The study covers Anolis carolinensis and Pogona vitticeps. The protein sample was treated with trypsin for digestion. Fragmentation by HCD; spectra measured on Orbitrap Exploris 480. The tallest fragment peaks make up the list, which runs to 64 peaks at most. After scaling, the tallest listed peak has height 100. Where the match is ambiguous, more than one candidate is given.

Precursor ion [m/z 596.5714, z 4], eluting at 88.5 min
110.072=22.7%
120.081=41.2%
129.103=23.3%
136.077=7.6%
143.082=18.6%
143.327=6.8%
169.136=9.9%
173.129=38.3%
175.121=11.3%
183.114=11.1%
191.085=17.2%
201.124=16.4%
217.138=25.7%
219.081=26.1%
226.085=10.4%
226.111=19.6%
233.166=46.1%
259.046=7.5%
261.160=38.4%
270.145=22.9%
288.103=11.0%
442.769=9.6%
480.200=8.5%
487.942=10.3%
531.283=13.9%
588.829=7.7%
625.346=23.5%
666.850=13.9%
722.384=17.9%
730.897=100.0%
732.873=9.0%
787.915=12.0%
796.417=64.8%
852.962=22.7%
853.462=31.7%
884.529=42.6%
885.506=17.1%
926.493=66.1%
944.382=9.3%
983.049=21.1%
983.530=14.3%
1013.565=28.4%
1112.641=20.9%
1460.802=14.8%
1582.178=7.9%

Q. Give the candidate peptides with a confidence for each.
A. LSSMIFIMPNHVEPLERLEK
ID confidence: 99%

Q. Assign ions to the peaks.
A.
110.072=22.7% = immonium H
120.081=41.2% = immonium F
129.103=23.3% = y1-H2O+
136.077=7.6% = ?
143.082=18.6% = ?
143.327=6.8% = ?
169.136=9.9% = ?
173.129=38.3% = a2+
175.121=11.3% = ?
183.114=11.1% = b2-H2O+
191.085=17.2% = internal-SM-CO
201.124=16.4% = b2+
217.138=25.7% = ?
219.081=26.1% = internal-SM
226.085=10.4% = ?
226.111=19.6% = ?
233.166=46.1% = internal-IF-CO
259.046=7.5% = ?
261.160=38.4% = internal-IF
270.145=22.9% = b3-H2O+
288.103=11.0% = ?
442.769=9.6% = y7++
480.200=8.5% = ?
487.942=10.3% = ?
531.283=13.9% = y13+++
588.829=7.7% = ?
625.346=23.5% = y10++
666.850=13.9% = ?
722.384=17.9% = y12-NH3++
730.897=100.0% = y12++
732.873=9.0% = ?
787.915=12.0% = y13-NH3++
796.417=64.8% = y13++
852.962=22.7% = y14++
853.462=31.7% = y14++ isotope
884.529=42.6% = y7+
885.506=17.1% = ?
926.493=66.1% = y15++
944.382=9.3% = ?
983.049=21.1% = y16++
983.530=14.3% = ?
1013.565=28.4% = y8+
1112.641=20.9% = y9+
1460.802=14.8% = y12+
1582.178=7.9% = ?

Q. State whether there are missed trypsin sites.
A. The peptide has 1, after R17.

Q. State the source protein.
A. Serpin H1 (SERPINH1, A0ABM5FVX0, Pogona vitticeps), residues 263 to 282.